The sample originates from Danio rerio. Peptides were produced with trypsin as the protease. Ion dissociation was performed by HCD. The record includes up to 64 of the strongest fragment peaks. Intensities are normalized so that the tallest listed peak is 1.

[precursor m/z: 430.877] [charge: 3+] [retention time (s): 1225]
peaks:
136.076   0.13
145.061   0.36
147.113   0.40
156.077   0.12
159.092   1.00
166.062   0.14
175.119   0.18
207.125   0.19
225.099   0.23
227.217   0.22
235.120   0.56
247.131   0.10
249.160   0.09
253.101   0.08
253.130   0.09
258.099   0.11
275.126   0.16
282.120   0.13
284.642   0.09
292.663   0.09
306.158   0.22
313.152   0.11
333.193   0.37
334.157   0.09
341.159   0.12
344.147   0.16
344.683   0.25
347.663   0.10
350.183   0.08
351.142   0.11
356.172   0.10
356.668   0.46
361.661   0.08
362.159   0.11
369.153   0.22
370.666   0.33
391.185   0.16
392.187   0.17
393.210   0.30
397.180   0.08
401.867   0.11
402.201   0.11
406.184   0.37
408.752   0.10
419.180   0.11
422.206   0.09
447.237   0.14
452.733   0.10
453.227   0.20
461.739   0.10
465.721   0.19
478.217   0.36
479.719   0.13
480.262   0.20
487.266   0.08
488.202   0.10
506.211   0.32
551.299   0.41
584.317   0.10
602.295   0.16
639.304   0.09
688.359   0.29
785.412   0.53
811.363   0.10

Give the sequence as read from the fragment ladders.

Taking the precursor at m/z 430.877 with its charge of 3+, we get a neutral mass of 1289.609 Da.

y ladder, starting at 19.018 for water plus a proton, read from the C-terminus:
y1 147.113: +128.095 = K
y2 333.193: +186.080 = W
y3 480.262: +147.069 = F
y4 551.299: +71.037 = A
y5 688.359: +137.060 = H
y6 785.412: +97.053 = P
Intact peptide (MH+) less the final y ion: 505.20 = a gap, left open

With a proton (1.007) as the starting point, the b ladder from the N-terminus reads:
b2 145.061: +144.054 = possibly G + S
b4 369.153: +224.092 = possibly H + S
b5 506.211: +137.058 = H
b ion 811.363: +305.152 = a gap, left open
Gap between the last b ion and the whole peptide (MH+, less water): 461.24 = a gap, left open

From these steps alone: <144.054><224.092>HPHAFWK.

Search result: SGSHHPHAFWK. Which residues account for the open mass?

- SG: calculated 144.053, observed 144.054
- SH: calculated 224.091, observed 224.092
Peptide mass: 1289.605 Da (calculated).

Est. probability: 0.99
Peaks accounted for:
- 145.061: b2
- 147.113: y1
- 159.092: Imm-W
- 207.125: int HP-CO
- 225.099: int SH
- 235.120: int HP
- 247.131: int HH-CO
- 275.126: int HH
- 282.120: int GSH
- 306.158: int PHA
- 333.193: y2
- 334.157: int FW
- 341.159: a4
- 344.147: int SHH-H2O
- 344.683: y5(2+)
- 351.142: b4-H2O
- 356.172: int HAF
- 361.661: b7-H2O(2+)
- 362.159: int SHH
- 369.153: b4
- 370.666: b7(2+)
- 393.210: y6(2+)
- 397.180: b8-H2O(2+)
- 401.867: y10(3+)
- 402.201: y10(3+)+i
- 406.184: b8(2+)
- 419.180: int GSHH
- 453.227: y7-NH3(2+)
- 461.739: y7(2+)
- 478.217: a5
- 479.719: b9(2+)
- 480.262: y3
- 488.202: b5-H2O
- 506.211: b5
- 551.299: y4
- 602.295: y10(2+)
- 639.304: int PHAFW
- 688.359: y5
- 785.412: y6
- 811.363: b8